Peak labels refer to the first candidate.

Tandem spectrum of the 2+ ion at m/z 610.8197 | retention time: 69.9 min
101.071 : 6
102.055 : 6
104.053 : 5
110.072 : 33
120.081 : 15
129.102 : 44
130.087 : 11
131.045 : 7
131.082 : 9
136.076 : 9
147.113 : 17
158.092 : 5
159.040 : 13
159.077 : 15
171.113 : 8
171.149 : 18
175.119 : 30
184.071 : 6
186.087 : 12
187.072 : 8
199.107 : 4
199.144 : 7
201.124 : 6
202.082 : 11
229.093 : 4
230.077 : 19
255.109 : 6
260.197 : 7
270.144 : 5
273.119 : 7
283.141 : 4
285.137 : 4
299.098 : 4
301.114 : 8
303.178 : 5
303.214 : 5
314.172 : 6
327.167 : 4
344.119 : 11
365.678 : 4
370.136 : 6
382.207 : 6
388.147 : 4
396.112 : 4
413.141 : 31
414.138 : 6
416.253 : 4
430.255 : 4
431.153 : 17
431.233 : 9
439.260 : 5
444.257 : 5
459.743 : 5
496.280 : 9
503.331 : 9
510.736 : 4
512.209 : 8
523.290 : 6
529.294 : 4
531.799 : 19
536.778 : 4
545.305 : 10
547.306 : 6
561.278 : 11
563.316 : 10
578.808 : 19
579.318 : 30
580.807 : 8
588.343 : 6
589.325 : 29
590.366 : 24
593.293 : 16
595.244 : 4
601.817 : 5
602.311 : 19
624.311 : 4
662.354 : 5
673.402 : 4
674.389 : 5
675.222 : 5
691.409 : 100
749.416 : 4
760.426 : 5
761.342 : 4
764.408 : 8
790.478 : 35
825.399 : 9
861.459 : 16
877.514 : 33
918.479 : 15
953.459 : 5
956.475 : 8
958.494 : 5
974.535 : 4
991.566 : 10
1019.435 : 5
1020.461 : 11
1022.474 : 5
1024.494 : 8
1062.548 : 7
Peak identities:
147.11  y1
303.21  y2
503.33  y4
590.37  y5
691.41  y6
790.48  y7
877.51  y8
439.26  y8 2+
496.28  y9 2+
531.80  y10 2+
159.04  b1
230.08  b2
344.12  b3
431.15  b4
129.10  y1-H2O
130.09  y1-NH3
673.40  y6-H2O
674.39  y6-NH3
430.26  y8-H2O 2+
974.54  y9-NH3
523.29  y10-NH3 2+
413.14  b4-H2O
512.21  b5-H2O
131.05  a1
202.08  a2
158.09  int(AN-CO)
186.09  int(AN)
201.12  int(VT)
255.11  int(ANS-H2O)
273.12  int(ANS)
444.26  int(SSLR)
Sequences that fit:
  [Carbamyl]-DANSVTSSLRK (near certain, 99%)
PTMs: carbamylation on the N-terminus | Molecular formula: C48H85N17O20 | Error: +7.5 ppm | Backbone bonds with an ion: 9 of 10 | Protein: eIF5-mimic protein 1 (BZW2, Q9Y6E2) | Residues: 199-209 | Species: Homo sapiens

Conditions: Sample species: Homo sapiens. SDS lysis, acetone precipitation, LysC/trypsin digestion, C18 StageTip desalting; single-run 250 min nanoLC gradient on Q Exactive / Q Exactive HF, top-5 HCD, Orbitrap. Conditions of this sample: material: cell line; strain: SNU119. Proteolysis: trypsin. Ions fragmented via HCD.